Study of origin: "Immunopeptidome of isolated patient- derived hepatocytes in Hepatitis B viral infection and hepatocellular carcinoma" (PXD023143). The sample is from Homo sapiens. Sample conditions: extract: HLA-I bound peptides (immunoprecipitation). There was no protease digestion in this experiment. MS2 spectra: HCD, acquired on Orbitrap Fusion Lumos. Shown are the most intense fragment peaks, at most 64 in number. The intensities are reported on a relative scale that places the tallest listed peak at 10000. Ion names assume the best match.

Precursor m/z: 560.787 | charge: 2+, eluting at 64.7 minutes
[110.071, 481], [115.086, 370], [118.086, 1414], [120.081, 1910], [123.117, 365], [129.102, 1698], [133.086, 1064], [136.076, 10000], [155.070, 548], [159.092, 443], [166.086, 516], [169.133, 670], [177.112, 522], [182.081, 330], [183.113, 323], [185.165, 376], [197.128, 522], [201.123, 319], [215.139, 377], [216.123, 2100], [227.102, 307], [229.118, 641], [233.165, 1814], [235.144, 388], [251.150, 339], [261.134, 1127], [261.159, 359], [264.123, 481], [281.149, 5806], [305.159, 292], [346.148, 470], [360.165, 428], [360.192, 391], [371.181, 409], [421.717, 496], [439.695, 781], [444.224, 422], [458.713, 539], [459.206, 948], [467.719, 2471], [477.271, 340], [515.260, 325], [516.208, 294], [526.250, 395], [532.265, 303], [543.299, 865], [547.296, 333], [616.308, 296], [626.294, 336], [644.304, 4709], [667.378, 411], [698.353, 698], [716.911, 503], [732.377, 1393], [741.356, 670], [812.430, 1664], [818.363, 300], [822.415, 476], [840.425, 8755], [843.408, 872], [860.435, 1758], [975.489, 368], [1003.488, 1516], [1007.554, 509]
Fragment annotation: 118.086 is y1, 281.149 is y2, 477.271 is y4, 444.224 is b3, 515.260 is b4, 644.304 is b5, 741.356 is b6, 371.181 is b6++, 840.425 is b7, 1003.488 is b8, 626.294 is b5-H2O, 822.415 is b7-H2O, 616.308 is a5, 812.430 is a7, 975.489 is a8, 169.133 is internal-PV-CO, 197.128 is internal-PV, 227.102 is internal-EP, 360.192 is internal-PVY, 516.208 is internal-WEAE, 136.076 is immonium Y, 159.092 is immonium W
Proposed peptide: KWEAEPVYV
Match probability: 0.99
Chemical formula: C54H77N11O15 | Monoisotopic mass: 1119.5601 Da | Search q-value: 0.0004 | Protein: Zinc-alpha-2-glycoprotein (AZGP1, P25311) | Observed mass: 1119.559 Da | Order not shown by the fragments: K1-E3